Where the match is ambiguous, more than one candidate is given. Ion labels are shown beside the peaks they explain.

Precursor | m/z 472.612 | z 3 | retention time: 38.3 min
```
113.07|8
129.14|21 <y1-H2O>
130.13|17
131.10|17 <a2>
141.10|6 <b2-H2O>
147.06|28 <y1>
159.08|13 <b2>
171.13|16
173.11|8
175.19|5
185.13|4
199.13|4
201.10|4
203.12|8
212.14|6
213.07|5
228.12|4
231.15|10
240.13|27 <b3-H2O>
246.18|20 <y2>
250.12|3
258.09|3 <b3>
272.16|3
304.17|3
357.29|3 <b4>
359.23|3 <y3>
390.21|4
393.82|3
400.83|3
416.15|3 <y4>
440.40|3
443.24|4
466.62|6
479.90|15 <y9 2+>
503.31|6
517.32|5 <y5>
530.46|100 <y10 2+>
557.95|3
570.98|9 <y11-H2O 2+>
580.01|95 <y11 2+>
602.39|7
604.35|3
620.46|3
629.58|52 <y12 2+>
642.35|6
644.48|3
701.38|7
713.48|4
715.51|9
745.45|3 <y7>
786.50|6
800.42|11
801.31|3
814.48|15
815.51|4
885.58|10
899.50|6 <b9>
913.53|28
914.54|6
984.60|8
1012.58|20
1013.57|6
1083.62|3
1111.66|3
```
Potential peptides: {"GTVVTGRVETGIVK": 0.99}
Chemical formula: C61H110N18O20 | Calculated mass: 1414.8144 Da | Explained intensity: 59% | Cleavages seen: 10 of 13 | Observed mass: 1414.814 Da | Stretches of unproven order: G1-T2, G6-R7, V8-E9

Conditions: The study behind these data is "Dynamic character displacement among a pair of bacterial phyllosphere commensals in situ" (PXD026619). Organisms in this study: Rhizobium sp. Leaf68 and Sphingomonas sp. Leaf257. The proteins were cleaved with trypsin. Tandem mass spectra were obtained on Orbitrap Fusion by means of HCD fragmentation. The fragment scans are low resolution (about ±0.5 m/z).